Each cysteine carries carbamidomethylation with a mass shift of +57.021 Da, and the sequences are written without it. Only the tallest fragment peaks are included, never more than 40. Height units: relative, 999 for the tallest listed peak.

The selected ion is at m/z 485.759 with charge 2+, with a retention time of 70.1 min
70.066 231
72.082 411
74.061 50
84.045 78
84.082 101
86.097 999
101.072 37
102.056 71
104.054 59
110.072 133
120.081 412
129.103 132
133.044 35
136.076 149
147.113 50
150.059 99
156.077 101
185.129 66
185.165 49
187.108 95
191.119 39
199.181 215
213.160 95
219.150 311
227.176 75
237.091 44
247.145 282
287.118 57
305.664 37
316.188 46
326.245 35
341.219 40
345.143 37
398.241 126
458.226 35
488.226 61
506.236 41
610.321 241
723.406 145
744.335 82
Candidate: none found
Measured neutral mass: 969.503 Da

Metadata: In terms of species, the sample is from Nematostella vectensis. Experimental condition: material: whole polyps (3 females pooled); strain: North Carolina population; treatment: control (20 °C, normal conditions). Enzyme: trypsin. The instrument was Q Exactive, and the fragmentation method was HCD.